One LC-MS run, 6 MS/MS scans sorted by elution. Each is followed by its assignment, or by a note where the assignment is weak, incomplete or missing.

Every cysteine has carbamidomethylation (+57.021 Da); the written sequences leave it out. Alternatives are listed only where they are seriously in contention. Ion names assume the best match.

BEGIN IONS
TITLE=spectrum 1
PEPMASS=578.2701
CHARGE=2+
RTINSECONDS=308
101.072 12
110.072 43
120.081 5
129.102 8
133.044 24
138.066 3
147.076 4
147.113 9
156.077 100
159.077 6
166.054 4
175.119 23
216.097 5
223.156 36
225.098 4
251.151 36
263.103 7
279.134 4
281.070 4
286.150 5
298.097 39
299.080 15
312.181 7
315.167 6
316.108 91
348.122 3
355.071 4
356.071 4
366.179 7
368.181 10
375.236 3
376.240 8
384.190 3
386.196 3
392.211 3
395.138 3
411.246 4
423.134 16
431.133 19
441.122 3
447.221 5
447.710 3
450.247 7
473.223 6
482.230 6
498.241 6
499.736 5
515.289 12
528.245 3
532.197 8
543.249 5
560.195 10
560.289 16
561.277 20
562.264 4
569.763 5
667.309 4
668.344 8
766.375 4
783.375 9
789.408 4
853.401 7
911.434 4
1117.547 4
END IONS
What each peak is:
- 101.072: immonium Q
- 129.102: y1-H2O
- 147.076: a2
- 147.113: y1
- 392.211: y4
- 482.230: y9-H2O^2
- 569.763: precursor-NH3^2
- 667.309: y6
- 766.375: y7
- 789.408: y8-CH4SO
- 853.401: y8
Leading candidate: SSQSVQM(ox)SASK
Probability: 60%
Other candidates: another sequence or form, probability 40%

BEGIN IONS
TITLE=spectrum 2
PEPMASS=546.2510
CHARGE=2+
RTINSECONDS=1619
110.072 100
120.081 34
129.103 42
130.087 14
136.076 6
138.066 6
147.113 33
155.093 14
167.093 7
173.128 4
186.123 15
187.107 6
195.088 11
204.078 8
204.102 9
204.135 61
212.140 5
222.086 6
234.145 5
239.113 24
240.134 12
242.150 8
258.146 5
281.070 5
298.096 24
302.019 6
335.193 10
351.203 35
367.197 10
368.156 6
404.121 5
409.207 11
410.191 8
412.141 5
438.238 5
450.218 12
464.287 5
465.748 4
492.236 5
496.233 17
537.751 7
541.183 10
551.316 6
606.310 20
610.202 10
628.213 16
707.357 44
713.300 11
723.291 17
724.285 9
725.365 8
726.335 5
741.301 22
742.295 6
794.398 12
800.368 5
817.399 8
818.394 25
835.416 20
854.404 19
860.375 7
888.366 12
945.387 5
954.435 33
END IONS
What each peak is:
- 110.072: immonium H
- 120.081: immonium F
- 129.103: y1-H2O
- 130.087: y1-NH3
- 147.113: y1
- 186.123: y2-H2O
- 187.107: y2-NH3
- 204.135: y2
- 298.096: b2
- 351.203: y3
- 404.121: internal-CNE
- 412.141: b3
- 464.287: y4
- 541.183: b4
- 551.316: y5
- 610.202: b5-H2O
- 628.213: b5
- 713.300: a6
- 723.291: b6-H2O
- 741.301: b6
- 794.398: y7
- 860.375: a7
- 888.366: b7
- 945.387: b8
- 954.435: y8
Leading candidate: HCNESLFGK
Probability: 99%
Other candidates: none close
PTMs: only the fixed ones; Molecular formula: C46H70N14O15S; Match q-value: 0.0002

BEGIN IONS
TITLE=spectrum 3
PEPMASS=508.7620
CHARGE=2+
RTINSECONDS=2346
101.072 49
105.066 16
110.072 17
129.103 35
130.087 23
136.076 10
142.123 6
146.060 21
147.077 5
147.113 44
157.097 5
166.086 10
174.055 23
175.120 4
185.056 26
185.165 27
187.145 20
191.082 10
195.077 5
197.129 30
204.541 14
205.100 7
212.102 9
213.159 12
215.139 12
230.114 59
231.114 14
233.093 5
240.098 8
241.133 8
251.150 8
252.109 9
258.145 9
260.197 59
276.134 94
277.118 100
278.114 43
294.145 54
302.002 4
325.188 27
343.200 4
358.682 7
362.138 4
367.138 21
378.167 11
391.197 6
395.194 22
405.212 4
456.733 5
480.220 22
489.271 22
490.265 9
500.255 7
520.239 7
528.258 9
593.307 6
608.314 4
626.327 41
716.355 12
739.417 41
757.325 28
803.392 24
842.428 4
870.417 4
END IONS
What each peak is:
- 110.072: immonium H
- 129.103: y1-H2O
- 130.087: y1-NH3
- 147.113: y1
- 260.197: y2
- 278.114: b2
- 367.138: internal-HND
- 391.197: b3
- 456.733: y7-NH3^2
- 480.220: internal-LHND
- 489.271: y4
- 500.255: precursor-NH3^2
- 528.258: b4
- 608.314: y5-H2O
- 626.327: y5
- 739.417: y6
- 757.325: b6
- 870.417: b7
Leading candidate: SW(kyn)LHNDLK
Probability: 90%
Other candidates: none close
PTMs: oxidation to kynurenine on W2; Molecular formula: C45H69N13O14; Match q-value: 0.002

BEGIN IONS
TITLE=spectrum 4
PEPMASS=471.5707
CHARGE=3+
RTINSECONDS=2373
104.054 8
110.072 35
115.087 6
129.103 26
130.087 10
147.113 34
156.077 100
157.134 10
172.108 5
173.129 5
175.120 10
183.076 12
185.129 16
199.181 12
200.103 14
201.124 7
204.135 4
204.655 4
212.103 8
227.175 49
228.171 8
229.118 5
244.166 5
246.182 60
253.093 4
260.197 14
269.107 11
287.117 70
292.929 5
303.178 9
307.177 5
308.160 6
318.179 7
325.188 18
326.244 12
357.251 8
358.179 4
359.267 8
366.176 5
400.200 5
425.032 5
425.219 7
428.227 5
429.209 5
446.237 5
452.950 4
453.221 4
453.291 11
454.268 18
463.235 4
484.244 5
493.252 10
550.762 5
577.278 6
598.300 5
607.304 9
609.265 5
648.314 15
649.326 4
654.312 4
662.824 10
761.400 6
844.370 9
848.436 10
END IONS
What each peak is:
- 104.054: immonium M
- 110.072: immonium H
- 129.103: y1-H2O
- 130.087: y1-NH3
- 147.113: y1
- 172.108: a2
- 183.076: b2-NH3
- 200.103: b2
- 204.135: y2
- 318.179: y3
- 366.176: internal-IN(deam)H
- 428.227: y4-H2O
- 429.209: y4-NH3
- 446.237: y4
- 493.252: y9^2
- 550.762: y10^2
- 577.278: y5
- 598.300: y11-H2O^2
- 607.304: y11^2
- 648.314: y6
- 662.824: y12-NH3^2
- 761.400: y7
- 848.436: y8
Leading candidate: AQIN(deam)HSIAMQNGK
Probability: 98%
Other candidates: none close
PTMs: deamidation on N4; Molecular formula: C58H97N19O20S; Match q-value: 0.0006

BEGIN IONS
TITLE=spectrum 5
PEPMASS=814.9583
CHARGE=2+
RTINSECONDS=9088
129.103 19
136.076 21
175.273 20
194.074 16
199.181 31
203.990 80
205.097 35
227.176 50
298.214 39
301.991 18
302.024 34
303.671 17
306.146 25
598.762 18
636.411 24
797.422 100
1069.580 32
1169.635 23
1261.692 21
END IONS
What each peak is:
- 136.076: immonium Y
- 199.181: a2
- 205.097: y1
- 227.176: b2
- 298.214: b3
- 306.146: y2
- 797.422: y7
- 1069.580: y10
Leading candidate: IIAYVSGKPPPTVTW
Probability: 90%
Other candidates: none close
PTMs: none; Molecular formula: C79H121N17O20; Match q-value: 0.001

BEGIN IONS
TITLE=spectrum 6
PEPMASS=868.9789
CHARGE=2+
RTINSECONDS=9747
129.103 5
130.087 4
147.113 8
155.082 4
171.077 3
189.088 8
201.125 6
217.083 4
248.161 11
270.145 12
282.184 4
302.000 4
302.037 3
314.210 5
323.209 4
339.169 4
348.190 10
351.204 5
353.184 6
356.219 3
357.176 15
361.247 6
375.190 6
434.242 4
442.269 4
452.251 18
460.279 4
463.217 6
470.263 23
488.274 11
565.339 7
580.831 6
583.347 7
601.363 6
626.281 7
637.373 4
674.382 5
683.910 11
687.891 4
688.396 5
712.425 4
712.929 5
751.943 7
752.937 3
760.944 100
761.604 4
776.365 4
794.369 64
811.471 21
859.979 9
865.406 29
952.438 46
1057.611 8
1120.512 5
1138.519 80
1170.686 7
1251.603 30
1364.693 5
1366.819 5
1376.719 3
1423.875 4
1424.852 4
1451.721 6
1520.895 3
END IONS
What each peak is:
- 129.103: y1-H2O
- 130.087: y1-NH3
- 147.113: y1
- 189.088: a2
- 217.083: b2
- 248.161: y2
- 351.204: internal-PGPV
- 353.184: internal-TPGP
- 361.247: y3
- 580.831: b11^2
- 674.382: y6
- 683.910: y12^2
- 712.425: y13^2
- 712.929: y13^2+i
- 751.943: y14-H2O^2
- 760.944: y14^2
- 811.471: y15^2
- 859.979: precursor-H2O^2
- 1057.611: y9
- 1170.686: y10
- 1366.819: y12
- 1376.719: b13
- 1520.895: y14
Leading candidate: DTPGPVLNLRPTDITK
Probability: 99%
Other candidates: none close
PTMs: none; Molecular formula: C76H129N21O25; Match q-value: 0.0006

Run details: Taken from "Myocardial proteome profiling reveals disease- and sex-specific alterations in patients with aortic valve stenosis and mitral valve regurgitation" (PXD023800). Material from Homo sapiens was analysed. enzyme=trypsin. Fragmentation was done with HCD.